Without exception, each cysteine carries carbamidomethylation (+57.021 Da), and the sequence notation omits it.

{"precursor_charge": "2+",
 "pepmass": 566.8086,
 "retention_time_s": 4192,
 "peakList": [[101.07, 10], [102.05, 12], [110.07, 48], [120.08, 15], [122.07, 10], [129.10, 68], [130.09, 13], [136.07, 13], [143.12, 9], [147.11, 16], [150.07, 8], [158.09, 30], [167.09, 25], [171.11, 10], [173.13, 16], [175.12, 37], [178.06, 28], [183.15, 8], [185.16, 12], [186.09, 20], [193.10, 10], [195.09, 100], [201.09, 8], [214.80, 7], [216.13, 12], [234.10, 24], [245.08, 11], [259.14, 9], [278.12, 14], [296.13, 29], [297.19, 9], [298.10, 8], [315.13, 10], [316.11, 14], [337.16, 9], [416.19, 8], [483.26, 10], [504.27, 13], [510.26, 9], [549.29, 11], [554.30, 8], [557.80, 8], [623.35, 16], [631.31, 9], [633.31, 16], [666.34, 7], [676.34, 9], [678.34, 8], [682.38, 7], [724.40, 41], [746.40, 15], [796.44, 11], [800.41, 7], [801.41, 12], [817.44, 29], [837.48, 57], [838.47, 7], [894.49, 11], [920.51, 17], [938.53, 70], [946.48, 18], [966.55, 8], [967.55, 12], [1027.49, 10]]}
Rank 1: GHTLTLSFTR, probability 99%
Elemental formula: C50H81N15O15; Error: -0.9 ppm; Bond coverage: 6 of 9; Precursor neutral mass: 1131.603 Da
Ion assignments: {"110.07": "immonium H", "120.08": "immonium F", "158.09": "y1-NH3", "167.09": "a2", "175.12": "y1", "195.09": "b2", "259.14": "y2-NH3", "278.12": "b3-H2O", "296.13": "b3", "510.26": "b5", "557.80": "precursor-H2O^2", "623.35": "b6", "724.40": "y6", "837.48": "y7", "938.53": "y8"}

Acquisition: The sample was prepared from Sus scrofa domesticus. Proteins were subjected to digestion with trypsin. Setup: Q Exactive HF, HCD.